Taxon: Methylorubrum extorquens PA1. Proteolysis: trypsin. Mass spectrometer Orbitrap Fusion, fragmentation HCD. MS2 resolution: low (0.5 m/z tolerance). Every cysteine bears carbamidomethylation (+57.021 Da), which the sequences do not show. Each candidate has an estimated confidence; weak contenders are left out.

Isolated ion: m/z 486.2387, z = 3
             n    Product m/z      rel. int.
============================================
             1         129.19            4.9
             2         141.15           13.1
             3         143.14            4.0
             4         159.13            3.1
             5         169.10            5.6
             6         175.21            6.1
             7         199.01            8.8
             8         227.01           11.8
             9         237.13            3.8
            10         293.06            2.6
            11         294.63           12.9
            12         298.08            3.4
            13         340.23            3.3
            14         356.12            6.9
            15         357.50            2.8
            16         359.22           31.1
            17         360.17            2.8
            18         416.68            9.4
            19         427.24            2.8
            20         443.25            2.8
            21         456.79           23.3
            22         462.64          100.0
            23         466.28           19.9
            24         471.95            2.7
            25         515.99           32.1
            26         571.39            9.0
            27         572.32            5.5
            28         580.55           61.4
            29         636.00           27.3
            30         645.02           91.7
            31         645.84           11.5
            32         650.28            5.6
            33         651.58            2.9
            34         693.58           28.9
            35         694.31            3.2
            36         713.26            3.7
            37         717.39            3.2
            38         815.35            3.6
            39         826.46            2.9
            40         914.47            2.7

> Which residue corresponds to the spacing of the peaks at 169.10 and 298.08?
The residue mass of glutamate (E) is 129.04, which matches the gap of 128.98.

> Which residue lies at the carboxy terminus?
Arginine [R].

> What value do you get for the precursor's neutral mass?
Applying (m/z − 1.00728) × 3 yields 1455.694 Da.

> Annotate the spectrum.
a2 141.15; b2 169.10; y1 175.21; y4^2+ 294.63; b3 298.08; y5^2+ 359.22; y6^2+ 416.68; b4 427.24; y3-17 443.25; y11^3+ 462.64; y7^2+ 466.28; y8^2+ 515.99; y4-17 or y9-18^2+ 571.39; y9^2+ 580.55; y10-18^2+ 636.00; y10^2+ 645.02; y11^2+ 693.58; y5 717.39; y6-17 815.35; y7-17 914.47

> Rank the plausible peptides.
APEEVVDEQRER
Est. probability: 99%

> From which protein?
Valine--tRNA ligase (valS, A0AAX3WGP4), residues 874 to 885.

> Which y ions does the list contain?
y1, y4, y5, y6, y7, y8, y9, y10 and y11.

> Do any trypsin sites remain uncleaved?
1: after R10.

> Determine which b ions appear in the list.
b2, b3 and b4.